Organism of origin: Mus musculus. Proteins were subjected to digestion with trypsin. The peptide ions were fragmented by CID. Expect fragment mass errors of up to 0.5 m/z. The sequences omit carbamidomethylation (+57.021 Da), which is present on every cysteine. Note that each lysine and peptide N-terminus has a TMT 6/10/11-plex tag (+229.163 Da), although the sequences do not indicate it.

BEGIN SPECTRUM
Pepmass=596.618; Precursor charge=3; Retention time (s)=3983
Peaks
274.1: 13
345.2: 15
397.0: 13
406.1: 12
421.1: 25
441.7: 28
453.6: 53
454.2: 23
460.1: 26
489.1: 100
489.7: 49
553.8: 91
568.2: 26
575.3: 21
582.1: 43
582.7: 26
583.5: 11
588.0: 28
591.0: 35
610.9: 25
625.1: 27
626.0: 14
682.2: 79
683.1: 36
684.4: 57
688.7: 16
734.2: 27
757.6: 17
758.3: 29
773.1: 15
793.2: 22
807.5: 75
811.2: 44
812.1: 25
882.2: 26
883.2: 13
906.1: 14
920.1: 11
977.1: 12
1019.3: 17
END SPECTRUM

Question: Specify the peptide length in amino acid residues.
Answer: It has 14 residues.

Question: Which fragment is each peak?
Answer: 489.1 b7++; 553.8 b8++; 682.2 y6+; 807.5 b13++; 684.4 b11++; 453.6 b6++; 811.2 y7+; 582.1 b9++; 683.1 y6+ iso1; 758.3 b12++; 441.7 y8++; 625.1 y5+; 882.2 y8+; 568.2 y4+; 421.1 y3+; 812.1 y7+ iso1; 610.9 b10++; 793.2 b5+; 626.0 y5+ iso1; 906.1 b6+; 397.0 y7-H2O++ or b5++; 883.2 y8+ iso1; 274.1 y2+; 406.1 y7++

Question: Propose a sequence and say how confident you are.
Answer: ACGCDLAEGGFFVR [confident]

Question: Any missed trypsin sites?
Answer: None present.

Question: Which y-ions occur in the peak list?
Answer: y2, y3, y4, y5, y6, y7 and y8.

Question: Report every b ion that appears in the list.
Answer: b5, b6, b7, b8, b9, b10, b11, b12 and b13.

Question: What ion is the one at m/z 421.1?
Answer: You are looking at y3+ at m/z 421.1, which corresponds to the last 3 residues (FVR), charge 1+.